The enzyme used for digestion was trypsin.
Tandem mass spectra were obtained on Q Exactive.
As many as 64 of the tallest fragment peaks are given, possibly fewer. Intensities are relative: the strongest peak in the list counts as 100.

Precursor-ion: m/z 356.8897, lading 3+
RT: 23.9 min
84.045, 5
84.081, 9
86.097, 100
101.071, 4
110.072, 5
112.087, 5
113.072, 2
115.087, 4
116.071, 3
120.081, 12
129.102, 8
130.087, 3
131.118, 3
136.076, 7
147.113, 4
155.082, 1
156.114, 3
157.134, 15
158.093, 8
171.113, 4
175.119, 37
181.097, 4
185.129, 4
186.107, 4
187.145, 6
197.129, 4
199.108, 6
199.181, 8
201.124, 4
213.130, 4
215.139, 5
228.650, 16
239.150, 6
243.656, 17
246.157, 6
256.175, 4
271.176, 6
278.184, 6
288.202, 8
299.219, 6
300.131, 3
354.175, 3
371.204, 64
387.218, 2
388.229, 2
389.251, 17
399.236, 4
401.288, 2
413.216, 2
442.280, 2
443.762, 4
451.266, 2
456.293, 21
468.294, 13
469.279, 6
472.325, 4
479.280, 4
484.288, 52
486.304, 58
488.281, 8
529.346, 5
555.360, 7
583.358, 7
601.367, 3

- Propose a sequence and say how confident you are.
  VRDIVPTLR (0.99)

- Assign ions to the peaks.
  [(175.119, "y1"), (288.202, "y2"), (389.251, "y3"), (486.304, "y4"), (243.656, "y4^2"), (256.175, "b2"), (371.204, "b3"), (186.107, "b3^2"), (484.288, "b4"), (583.358, "b5"), (158.093, "y1-17"), (271.176, "y2-17"), (468.294, "y4-18"), (469.279, "y4-17"), (239.150, "b2-17"), (354.175, "b3-17"), (456.293, "a4"), (555.360, "a5"), (171.113, "internal PT-28"), (181.097, "internal PT-18"), (187.145, "internal TL-28"), (197.129, "internal VP"), (199.108, "internal PT"), (215.139, "internal TL"), (86.097, "imm L/I"), (112.087, "imm R-17")]

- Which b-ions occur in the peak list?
  b2, b3, b4 and b5.

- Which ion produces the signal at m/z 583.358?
  At m/z 583.358: b5, corresponding to the first 5 residues (VRDIV), charge 1+.